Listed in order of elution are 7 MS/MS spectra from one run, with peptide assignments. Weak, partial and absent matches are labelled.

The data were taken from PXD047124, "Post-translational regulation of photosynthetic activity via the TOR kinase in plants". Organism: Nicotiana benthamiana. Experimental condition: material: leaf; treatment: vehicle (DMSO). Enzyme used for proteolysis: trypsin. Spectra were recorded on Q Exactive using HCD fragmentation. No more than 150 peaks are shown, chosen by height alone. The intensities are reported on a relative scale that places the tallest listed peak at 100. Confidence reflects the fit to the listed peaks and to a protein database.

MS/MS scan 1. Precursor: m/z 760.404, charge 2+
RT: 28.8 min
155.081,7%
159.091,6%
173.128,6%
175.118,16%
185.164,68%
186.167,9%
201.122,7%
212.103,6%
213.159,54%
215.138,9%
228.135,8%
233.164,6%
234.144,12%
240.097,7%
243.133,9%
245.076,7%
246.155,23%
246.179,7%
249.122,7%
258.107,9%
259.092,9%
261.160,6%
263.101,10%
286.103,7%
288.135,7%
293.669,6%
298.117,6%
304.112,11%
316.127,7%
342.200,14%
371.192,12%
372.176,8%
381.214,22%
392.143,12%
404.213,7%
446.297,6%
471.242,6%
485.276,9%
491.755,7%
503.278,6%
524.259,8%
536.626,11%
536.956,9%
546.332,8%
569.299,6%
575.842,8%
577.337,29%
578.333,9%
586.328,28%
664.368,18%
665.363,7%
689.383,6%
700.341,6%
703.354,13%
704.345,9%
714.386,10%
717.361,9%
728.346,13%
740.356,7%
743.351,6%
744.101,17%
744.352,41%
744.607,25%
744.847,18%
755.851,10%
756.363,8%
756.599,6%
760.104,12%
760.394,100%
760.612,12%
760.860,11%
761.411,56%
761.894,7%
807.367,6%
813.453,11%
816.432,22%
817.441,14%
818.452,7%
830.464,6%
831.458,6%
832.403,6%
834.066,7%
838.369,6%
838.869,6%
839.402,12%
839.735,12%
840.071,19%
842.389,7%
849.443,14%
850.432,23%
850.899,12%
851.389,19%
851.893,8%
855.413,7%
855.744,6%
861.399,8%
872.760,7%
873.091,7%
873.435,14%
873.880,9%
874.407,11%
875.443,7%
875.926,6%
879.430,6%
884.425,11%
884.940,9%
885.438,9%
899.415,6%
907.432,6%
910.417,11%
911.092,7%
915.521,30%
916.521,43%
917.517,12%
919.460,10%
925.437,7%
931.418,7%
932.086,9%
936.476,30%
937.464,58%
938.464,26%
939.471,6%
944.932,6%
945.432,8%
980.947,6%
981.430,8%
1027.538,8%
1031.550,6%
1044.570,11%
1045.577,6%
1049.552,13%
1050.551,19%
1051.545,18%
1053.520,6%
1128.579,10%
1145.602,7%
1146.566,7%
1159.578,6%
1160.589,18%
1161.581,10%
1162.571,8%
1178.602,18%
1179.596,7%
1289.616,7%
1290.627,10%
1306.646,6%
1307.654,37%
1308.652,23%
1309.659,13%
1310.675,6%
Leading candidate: VLEQ(deam)LSGQSPVFSK
Chance of being right: 80%
Close rivals: VLEQLSGQ(deam)SPVFSK (prob. 15%)
Assigned peaks (first sequence): 185.164: a2, 186.167: a2 isotope, 213.159: b2, 234.144: y2, 342.200: b3, 372.176: int. LEQ(deam), 381.214: y3, 471.242: b4, 577.337: y5, 664.368: y6, 832.403: y8-NH3, 839.402: b8-NH3, 849.443: y8, 919.460: y9-NH3, 936.476: y9, 1031.550: y10-H2O, 1049.552: y10, 1160.589: y11-H2O, 1178.602: y11, 1179.596: y11 isotope, 1289.616: y12-H2O, 1290.627: y12-NH3, 1307.654: y12, 1308.652: y12 isotope, 1309.659: y12 2nd isotope

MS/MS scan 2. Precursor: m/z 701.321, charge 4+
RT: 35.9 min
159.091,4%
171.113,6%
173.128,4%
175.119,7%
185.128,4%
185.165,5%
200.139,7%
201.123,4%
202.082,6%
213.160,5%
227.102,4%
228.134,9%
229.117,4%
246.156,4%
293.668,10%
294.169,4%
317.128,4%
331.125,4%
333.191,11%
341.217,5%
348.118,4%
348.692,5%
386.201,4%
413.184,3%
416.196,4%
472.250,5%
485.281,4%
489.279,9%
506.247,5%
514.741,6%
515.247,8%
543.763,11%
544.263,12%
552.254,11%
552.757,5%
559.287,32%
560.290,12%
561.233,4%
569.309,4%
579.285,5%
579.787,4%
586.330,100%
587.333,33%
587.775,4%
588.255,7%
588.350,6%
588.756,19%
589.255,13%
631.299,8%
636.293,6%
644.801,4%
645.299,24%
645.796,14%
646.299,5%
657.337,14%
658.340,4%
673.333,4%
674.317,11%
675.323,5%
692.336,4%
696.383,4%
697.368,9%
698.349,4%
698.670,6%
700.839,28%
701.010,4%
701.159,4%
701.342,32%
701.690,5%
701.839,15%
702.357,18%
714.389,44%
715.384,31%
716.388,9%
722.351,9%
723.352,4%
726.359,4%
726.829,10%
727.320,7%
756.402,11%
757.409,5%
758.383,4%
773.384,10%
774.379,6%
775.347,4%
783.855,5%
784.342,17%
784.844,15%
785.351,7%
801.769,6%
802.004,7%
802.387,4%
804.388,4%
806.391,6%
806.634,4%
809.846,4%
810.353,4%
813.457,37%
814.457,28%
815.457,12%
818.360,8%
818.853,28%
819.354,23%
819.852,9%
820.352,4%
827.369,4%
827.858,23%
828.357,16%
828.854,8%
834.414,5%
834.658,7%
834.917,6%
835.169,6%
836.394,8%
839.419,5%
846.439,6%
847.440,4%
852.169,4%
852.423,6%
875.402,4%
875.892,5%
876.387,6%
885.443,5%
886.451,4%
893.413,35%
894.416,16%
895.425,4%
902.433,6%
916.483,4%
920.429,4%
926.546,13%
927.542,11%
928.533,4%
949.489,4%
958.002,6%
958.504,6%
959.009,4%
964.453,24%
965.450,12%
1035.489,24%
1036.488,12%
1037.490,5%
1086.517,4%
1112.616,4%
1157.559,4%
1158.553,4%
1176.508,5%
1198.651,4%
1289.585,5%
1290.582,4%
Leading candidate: VGGANHSHATQ(deam)DLYDSIAAGNYPEWK
Chance of being right: 85%
Close rivals: VGGAN(deam)HSHATQDLYDSIAAGNYPEWK (prob. 5%)
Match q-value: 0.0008
Assigned peaks (first sequence): 159.091: immonium W, 333.191: y2, 413.184: int. PEW, 416.196: b9²⁺, 559.287: y4, 560.290: y4 isotope, 588.756: b12²⁺, 589.255: b12²⁺ isotope, 636.293: b13-H2O²⁺, 645.299: b13²⁺, 645.796: b13²⁺ isotope, 646.299: b13²⁺ 2nd isotope, 722.351: y5, 723.352: y5 isotope, 726.829: b14²⁺, 784.342: b15²⁺, 784.844: b15²⁺ isotope, 785.351: b15²⁺ 2nd isotope, 818.853: b16-H2O²⁺, 819.354: b16-H2O²⁺ isotope, 819.852: b16-H2O²⁺ 2nd isotope, 820.352: b16-H2O²⁺ 3rd isotope, 827.858: b16²⁺, 828.357: b16²⁺ isotope, 828.854: b16²⁺ 2nd isotope, 836.394: y6, 875.402: y7-H2O, 875.892: b17-NH3²⁺, 876.387: y7-NH3, 893.413: y7, 894.416: y7 isotope, 895.425: y7 2nd isotope, 964.453: y8, 965.450: y8 isotope, 1035.489: y9, 1036.488: y9 isotope, 1037.490: y9 2nd isotope, 1176.508: b12, 1289.585: b13, 1290.582: b13 isotope

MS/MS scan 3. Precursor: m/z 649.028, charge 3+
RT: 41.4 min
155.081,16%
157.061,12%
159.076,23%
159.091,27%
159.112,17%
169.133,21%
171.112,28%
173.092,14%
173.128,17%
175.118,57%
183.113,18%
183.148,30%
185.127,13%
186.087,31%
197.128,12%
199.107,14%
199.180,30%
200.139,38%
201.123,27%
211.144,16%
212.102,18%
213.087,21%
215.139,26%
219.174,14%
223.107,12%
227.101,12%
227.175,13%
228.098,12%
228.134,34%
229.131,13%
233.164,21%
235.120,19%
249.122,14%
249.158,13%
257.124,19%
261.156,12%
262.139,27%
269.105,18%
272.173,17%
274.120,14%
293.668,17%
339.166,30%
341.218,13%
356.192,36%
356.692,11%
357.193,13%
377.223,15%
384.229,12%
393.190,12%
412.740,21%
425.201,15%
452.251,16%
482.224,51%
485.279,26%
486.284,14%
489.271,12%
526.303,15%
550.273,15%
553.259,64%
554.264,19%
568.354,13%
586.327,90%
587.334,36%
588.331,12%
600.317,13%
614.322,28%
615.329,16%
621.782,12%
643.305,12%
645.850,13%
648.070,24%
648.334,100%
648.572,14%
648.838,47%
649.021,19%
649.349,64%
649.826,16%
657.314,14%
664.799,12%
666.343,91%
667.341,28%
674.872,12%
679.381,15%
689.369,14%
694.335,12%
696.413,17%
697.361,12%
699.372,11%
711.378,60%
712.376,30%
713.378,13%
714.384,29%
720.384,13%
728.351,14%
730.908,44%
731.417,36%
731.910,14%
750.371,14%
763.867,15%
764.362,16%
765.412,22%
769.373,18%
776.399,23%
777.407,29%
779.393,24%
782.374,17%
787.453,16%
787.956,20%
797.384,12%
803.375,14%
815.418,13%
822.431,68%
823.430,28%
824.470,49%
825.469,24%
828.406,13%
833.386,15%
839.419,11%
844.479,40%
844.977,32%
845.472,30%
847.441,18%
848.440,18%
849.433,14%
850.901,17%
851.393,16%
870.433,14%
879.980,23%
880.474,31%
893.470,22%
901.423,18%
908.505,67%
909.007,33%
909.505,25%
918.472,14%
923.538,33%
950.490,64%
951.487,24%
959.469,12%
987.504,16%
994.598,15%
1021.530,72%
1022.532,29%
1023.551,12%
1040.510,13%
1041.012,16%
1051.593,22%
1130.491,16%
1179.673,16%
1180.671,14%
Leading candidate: GAGANILRAVAGAGVLAGYDK via the M+1 peak
Chance of being right: 99%
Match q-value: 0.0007
Assigned peaks: 186.087: b3, 228.134: int. VAG, 229.131: a4, 257.124: b4, 262.139: y2, 341.218: int. NIL, 356.192: int. GANI, 357.193: int. GANI isotope, 377.223: b8²⁺, 412.740: b9²⁺, 425.201: y3, 482.224: y4, 526.303: b12²⁺, 553.259: y5, 554.264: y5 isotope, 666.343: y6, 667.341: y6 isotope, 696.413: b16²⁺, 730.908: y15²⁺, 765.412: y7, 787.453: y16²⁺, 787.956: y16²⁺ isotope, 822.431: y8, 823.430: y8 isotope, 824.470: b9, 825.469: b9 isotope, 844.479: y17²⁺, 844.977: y17²⁺ isotope, 845.472: y17²⁺ 2nd isotope, 893.470: y9, 908.505: y19²⁺, 909.007: y19²⁺ isotope, 909.505: y19²⁺ 2nd isotope, 923.538: b10, 950.490: y10, 951.487: y10 isotope, 1021.530: y11, 1022.532: y11 isotope, 1051.593: b12

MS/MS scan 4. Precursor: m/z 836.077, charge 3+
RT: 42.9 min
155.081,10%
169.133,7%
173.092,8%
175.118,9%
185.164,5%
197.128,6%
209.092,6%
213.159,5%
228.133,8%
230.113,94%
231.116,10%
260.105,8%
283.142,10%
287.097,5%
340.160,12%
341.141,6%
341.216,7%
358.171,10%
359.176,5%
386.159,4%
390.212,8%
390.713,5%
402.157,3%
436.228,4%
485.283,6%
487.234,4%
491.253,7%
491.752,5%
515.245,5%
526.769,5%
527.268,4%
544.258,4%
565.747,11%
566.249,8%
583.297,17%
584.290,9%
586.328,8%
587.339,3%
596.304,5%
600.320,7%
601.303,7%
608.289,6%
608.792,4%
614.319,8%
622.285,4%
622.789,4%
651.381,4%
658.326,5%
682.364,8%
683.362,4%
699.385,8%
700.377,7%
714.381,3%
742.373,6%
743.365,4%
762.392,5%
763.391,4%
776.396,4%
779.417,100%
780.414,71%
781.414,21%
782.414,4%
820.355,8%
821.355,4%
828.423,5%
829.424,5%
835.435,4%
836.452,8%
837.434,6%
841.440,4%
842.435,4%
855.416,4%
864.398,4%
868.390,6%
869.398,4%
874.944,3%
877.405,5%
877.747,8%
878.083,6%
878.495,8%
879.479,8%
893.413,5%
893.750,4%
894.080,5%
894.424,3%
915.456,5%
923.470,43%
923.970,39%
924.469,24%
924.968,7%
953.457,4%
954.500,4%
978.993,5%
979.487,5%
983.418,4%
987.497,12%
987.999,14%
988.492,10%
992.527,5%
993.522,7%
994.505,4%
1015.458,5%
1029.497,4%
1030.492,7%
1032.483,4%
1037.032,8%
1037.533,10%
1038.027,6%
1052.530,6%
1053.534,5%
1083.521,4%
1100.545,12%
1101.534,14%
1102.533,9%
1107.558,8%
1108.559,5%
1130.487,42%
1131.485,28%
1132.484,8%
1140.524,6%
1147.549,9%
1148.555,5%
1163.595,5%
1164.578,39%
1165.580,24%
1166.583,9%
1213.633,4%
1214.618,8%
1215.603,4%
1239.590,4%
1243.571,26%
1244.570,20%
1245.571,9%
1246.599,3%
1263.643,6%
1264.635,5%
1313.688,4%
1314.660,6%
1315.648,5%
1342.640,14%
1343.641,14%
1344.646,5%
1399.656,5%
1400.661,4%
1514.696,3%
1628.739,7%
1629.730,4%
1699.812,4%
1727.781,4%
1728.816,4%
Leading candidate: FYTREGNFDLVGN(deam)NVPVFFNR
Chance of being right: 70%
Close rivals: FYTREGNFDLVGNN(deam)VPVFFNR (prob. 30%)
Assigned peaks (first sequence): 169.133: int. VP-CO, 175.118: y1, 185.164: int. LV-CO, 197.128: int. VP, 213.159: int. LV, 283.142: a2, 287.097: int. GN(deam)N, 340.160: b5-H2O²⁺, 390.212: y6²⁺, 390.713: y6²⁺ isotope, 436.228: y3, 565.747: b9²⁺, 566.249: b9²⁺ isotope, 583.297: y4, 622.285: b10²⁺, 622.789: b10²⁺ isotope, 682.364: y5, 683.362: y5 isotope, 762.392: y6-NH3, 763.391: y6-NH3 isotope, 779.417: y6, 780.414: y6 isotope, 781.414: y6 2nd isotope, 782.414: y6 3rd isotope, 864.398: b15²⁺, 868.390: b7, 869.398: b7 isotope, 953.457: b17-H2O²⁺, 992.527: y8, 1015.458: b8, 1107.558: y9, 1108.559: y9 isotope, 1130.487: b9, 1131.485: b9 isotope, 1132.484: b9 2nd isotope, 1147.549: y10-NH3, 1148.555: y10-NH3 isotope, 1164.578: y10, 1165.580: y10 isotope, 1166.583: y10 2nd isotope, 1243.571: b10, 1244.570: b10 isotope, 1245.571: b10 2nd isotope, 1263.643: y11, 1264.635: y11 isotope, 1342.640: b11, 1343.641: b11 isotope, 1344.646: b11 2nd isotope, 1399.656: b12, 1400.661: b12 isotope, 1514.696: b13, 1628.739: b14, 1629.730: b14 isotope, 1699.812: a15, 1727.781: b15

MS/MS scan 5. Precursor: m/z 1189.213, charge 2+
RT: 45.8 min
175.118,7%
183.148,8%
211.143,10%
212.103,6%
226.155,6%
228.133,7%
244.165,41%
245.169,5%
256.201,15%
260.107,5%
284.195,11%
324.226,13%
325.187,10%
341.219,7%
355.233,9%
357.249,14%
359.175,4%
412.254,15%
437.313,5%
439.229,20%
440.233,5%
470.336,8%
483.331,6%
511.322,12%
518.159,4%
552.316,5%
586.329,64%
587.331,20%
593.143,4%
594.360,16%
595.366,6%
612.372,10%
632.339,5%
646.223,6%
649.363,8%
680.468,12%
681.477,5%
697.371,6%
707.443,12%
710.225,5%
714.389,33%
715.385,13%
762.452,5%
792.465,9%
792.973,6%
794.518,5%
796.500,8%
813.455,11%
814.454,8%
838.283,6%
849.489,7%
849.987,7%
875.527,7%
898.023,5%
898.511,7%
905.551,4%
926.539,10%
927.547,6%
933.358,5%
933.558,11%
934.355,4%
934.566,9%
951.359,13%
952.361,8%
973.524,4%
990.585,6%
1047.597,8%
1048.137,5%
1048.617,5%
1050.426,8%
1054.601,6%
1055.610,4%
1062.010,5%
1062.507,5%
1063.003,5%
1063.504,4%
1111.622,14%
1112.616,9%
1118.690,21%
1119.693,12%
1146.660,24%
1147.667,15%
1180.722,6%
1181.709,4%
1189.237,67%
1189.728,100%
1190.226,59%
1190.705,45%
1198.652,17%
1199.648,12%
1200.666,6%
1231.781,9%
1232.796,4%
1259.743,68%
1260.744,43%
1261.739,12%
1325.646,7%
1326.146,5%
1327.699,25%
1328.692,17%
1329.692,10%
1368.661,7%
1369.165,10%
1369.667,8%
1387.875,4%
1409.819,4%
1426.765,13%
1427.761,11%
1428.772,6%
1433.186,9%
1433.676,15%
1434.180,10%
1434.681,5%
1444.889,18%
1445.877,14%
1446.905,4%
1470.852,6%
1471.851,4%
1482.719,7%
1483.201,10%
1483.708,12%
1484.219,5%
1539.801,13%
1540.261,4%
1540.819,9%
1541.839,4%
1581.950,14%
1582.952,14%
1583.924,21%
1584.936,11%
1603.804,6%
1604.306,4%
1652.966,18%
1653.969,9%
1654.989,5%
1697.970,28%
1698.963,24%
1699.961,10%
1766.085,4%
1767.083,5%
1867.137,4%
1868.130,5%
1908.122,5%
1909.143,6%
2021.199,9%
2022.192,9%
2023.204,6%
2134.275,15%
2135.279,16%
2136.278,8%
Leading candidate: (cam)-LLAGVTIAHGGVLPNINPILLPK
Chance of being right: 45%
Close rivals: anything else (prob. 55%)
Assigned peaks: 183.148: int. LP-CO, 211.143: int. LP, 212.103: int. PN, 226.155: y2-H2O, 228.133: int. NI, 244.165: y2, 245.169: y2 isotope, 256.201: a2, 284.195: b2, 324.226: int. PIL, 325.187: int. LPN, 341.219: int. LAGV, 355.233: b3, 357.249: y3, 412.254: b4, 437.313: int. PILL, 439.229: int. PNIN, 440.233: int. PNIN isotope, 470.336: y4, 483.331: a5, 511.322: b5, 594.360: b6-H2O, 595.366: b6-H2O isotope, 612.372: b6, 649.363: int. PNINPI, 680.468: y6, 681.477: y6 isotope, 707.443: b7-H2O, 792.465: b16²⁺, 792.973: b16²⁺ isotope, 794.518: y7, 796.500: b8, 849.489: b17²⁺, 849.987: b17²⁺ isotope, 898.023: b18²⁺, 905.551: a9, 933.558: b9, 934.566: b9 isotope, 990.585: b10, 1047.597: b11, 1118.690: y10, 1119.693: y10 isotope, 1146.660: b12, 1147.667: b12 isotope, 1180.722: p-NH3²⁺, 1231.781: y11, 1259.743: b13, 1260.744: b13 isotope, 1261.739: b13 2nd isotope, 1387.875: y13, 1444.889: y14, 1470.852: b15, 1471.851: b15 isotope, 1581.950: y15, 1582.952: y15 isotope, 1583.924: b16, 1584.936: b16 isotope, 1652.966: y16, 1653.969: y16 isotope, 1697.970: b17, 1698.963: b17 isotope, 1699.961: b17 2nd isotope, 1766.085: y17, 1767.083: y17 isotope, 1867.137: y18, 1868.130: y18 isotope, 1908.122: b19, 2021.199: b20, 2022.192: b20 isotope, 2023.204: b20 2nd isotope, 2134.275: b21, 2135.279: b21 isotope, 2136.278: b21 2nd isotope

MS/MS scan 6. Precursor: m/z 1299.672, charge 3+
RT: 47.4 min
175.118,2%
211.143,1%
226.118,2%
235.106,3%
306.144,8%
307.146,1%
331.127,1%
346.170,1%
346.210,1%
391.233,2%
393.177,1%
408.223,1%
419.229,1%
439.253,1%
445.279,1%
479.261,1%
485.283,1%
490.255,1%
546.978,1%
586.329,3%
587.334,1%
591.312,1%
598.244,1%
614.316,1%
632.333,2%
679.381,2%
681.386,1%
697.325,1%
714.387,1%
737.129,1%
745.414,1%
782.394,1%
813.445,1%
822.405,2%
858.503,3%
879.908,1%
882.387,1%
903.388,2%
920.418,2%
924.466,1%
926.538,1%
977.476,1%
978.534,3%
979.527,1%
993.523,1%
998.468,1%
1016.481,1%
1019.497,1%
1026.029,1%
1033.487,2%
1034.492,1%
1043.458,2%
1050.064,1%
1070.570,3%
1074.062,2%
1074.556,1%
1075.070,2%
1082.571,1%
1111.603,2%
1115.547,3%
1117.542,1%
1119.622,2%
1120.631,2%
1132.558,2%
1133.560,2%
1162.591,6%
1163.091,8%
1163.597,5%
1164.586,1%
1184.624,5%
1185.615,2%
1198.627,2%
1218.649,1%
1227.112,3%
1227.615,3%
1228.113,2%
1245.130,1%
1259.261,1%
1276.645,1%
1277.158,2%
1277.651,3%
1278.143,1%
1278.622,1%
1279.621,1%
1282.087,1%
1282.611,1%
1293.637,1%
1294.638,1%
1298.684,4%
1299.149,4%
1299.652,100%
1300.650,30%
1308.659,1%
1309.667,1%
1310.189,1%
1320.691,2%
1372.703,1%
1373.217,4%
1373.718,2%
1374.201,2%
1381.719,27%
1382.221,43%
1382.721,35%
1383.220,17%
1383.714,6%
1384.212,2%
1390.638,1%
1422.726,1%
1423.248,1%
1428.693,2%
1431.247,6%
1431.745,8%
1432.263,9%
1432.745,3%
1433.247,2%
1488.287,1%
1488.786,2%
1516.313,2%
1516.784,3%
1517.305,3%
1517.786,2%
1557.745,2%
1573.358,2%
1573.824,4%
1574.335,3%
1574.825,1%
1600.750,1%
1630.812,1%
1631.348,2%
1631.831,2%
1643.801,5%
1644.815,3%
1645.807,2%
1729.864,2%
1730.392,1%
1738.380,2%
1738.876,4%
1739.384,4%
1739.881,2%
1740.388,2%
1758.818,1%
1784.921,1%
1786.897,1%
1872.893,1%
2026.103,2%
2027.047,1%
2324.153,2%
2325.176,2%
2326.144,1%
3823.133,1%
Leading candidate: YAAISQDNGLVPIVEPEILLDGEHNIDRTFEVAQK via the M+3 peak
Chance of being right: 99%
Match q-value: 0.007
Assigned peaks: 211.143: int. PI, 235.106: b2, 306.144: b3, 307.146: b3 isotope, 346.210: y3, 391.233: a4, 419.229: b4, 439.253: int. PIVE, 445.279: y4, 822.405: y14²⁺, 879.908: y15²⁺, 903.388: b9-NH3, 920.418: b9, 978.534: y8, 1033.487: b10, 1034.492: b10 isotope, 1115.547: b11-NH3, 1132.558: b11, 1133.560: b11 isotope, 1162.591: y20²⁺, 1163.091: y20²⁺ isotope, 1163.597: y20²⁺ 2nd isotope, 1227.112: y21²⁺, 1227.615: y21²⁺ isotope, 1228.113: y21²⁺ 2nd isotope, 1276.645: y22²⁺, 1320.691: y11, 1372.703: y24-H2O²⁺, 1373.217: y24-NH3²⁺, 1373.718: y24-NH3²⁺ isotope, 1381.719: y24²⁺, 1382.221: y24²⁺ isotope, 1382.721: y24²⁺ 2nd isotope, 1383.220: y24²⁺ 3rd isotope, 1422.726: y25-NH3²⁺, 1431.247: y25²⁺, 1431.745: y25²⁺ isotope, 1516.313: y27²⁺, 1630.812: y29²⁺, 1643.801: y14, 1644.815: y14 isotope, 1645.807: y14 2nd isotope, 1729.864: y31-NH3²⁺, 1738.380: y31²⁺, 1738.876: y31²⁺ isotope, 1739.384: y31²⁺ 2nd isotope, 1739.881: y31²⁺ 3rd isotope, 1758.818: y15, 2324.153: y20, 2325.176: y20 isotope

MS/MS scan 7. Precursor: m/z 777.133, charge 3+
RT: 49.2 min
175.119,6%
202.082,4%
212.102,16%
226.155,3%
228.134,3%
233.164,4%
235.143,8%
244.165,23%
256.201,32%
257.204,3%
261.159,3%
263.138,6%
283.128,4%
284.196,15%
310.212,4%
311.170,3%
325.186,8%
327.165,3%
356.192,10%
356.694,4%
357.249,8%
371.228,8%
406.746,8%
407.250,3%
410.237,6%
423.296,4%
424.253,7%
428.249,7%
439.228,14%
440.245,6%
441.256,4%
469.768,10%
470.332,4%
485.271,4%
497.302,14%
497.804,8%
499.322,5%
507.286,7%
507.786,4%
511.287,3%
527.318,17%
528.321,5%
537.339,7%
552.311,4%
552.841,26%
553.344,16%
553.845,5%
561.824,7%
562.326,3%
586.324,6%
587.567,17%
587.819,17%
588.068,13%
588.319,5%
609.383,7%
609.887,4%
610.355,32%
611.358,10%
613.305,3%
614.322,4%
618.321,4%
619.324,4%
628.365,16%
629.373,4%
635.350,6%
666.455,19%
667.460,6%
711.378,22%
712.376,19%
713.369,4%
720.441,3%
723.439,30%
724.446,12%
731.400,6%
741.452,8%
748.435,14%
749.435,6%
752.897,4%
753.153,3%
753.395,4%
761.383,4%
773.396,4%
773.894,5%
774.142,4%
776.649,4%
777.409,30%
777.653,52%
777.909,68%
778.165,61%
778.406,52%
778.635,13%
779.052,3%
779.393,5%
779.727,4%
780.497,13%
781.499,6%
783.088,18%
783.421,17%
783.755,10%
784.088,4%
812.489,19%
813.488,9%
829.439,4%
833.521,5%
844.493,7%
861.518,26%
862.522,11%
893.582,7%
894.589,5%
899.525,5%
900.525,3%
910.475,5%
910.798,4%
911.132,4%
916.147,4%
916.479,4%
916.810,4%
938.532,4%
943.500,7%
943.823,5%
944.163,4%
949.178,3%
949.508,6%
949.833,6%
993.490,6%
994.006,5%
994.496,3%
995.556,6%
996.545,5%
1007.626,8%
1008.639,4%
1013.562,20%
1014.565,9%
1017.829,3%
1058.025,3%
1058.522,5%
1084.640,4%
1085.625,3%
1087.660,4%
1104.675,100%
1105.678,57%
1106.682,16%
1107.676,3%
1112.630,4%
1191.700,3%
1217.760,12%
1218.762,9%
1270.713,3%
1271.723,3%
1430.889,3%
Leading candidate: (cam)-LLSGVTIASGGVLPNINPVLLPK
Chance of being right: 75%
Close rivals: anything else (prob. 25%)
Assigned peaks: 202.082: int. SGG, 212.102: int. PN, 226.155: y2-H2O, 228.134: int. NI, 244.165: y2, 256.201: a2, 257.204: a2 isotope, 284.196: b2, 310.212: int. VLP, 311.170: int. NPV, 325.186: int. LPN, 357.249: y3, 371.228: b3, 410.237: b4-H2O, 423.296: int. PVLL, 424.253: int. VLPN, 428.249: b4, 439.228: int. PNIN, 470.332: y4, 499.322: a5, 527.318: b5, 528.321: b5 isotope, 552.841: y10²⁺, 553.344: y10²⁺ isotope, 553.845: y10²⁺ 2nd isotope, 609.383: y11²⁺, 609.887: y11²⁺ isotope, 610.355: b6-H2O, 611.358: b6-H2O isotope, 628.365: b6, 629.373: b6 isotope, 635.350: int. PNINPV, 666.455: y6, 667.460: y6 isotope, 723.439: b7-H2O, 724.446: b7-H2O isotope, 741.452: b7, 780.497: y7, 781.499: y7 isotope, 812.489: b8, 813.488: b8 isotope, 893.582: y8, 894.589: y8 isotope, 899.525: b9, 900.525: b9 isotope, 938.532: b10-H2O, 995.556: b11-H2O, 1007.626: y9, 1013.562: b11, 1014.565: b11 isotope, 1084.640: a12, 1104.675: y10, 1105.678: y10 isotope, 1106.682: y10 2nd isotope, 1107.676: y10 3rd isotope, 1112.630: b12, 1217.760: y11, 1218.762: y11 isotope